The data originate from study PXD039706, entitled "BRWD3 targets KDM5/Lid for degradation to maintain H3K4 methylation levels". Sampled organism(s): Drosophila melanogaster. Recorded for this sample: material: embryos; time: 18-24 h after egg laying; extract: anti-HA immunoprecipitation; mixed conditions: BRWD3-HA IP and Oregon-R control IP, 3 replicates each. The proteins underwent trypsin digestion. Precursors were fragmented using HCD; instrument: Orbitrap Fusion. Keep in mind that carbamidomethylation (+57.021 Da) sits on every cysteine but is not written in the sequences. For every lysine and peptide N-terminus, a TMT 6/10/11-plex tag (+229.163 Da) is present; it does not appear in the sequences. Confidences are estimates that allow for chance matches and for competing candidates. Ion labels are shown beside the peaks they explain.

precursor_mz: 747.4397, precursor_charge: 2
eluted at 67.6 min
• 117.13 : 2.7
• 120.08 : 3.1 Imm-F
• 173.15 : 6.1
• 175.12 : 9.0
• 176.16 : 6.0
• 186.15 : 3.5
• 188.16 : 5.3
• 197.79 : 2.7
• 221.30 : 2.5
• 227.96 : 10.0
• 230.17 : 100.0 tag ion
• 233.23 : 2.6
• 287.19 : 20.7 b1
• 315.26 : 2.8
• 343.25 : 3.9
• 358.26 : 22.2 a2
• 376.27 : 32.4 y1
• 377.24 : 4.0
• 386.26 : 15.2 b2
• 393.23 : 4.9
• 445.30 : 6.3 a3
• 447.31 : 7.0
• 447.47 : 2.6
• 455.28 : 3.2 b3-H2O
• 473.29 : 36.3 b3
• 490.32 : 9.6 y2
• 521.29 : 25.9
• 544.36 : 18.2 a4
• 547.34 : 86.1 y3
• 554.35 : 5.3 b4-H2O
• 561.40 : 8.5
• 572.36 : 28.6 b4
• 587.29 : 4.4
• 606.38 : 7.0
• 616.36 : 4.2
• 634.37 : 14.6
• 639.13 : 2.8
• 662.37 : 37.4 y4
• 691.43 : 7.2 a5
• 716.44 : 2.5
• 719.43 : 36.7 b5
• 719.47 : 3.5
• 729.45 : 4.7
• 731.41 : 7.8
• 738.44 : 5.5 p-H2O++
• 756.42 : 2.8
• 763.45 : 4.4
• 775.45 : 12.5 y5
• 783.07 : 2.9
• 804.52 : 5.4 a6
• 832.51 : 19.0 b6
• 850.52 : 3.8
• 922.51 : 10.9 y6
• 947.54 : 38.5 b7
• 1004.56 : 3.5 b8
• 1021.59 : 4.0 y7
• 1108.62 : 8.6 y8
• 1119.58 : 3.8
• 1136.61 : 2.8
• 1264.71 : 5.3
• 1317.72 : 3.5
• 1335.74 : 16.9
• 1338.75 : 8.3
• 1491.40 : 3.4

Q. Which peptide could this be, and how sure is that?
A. GVSVFLN(+0.98)GNK [0.99]

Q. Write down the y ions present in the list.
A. y1, y2, y3, y4, y5, y6, y7 and y8.

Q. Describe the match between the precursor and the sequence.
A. Error -0.5 ppm vs. calculated m/z 747.4400.

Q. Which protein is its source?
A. DNA topoisomerase 2 (Top2, P15348), residues 233 to 242.

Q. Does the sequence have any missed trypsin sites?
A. Zero missed sites.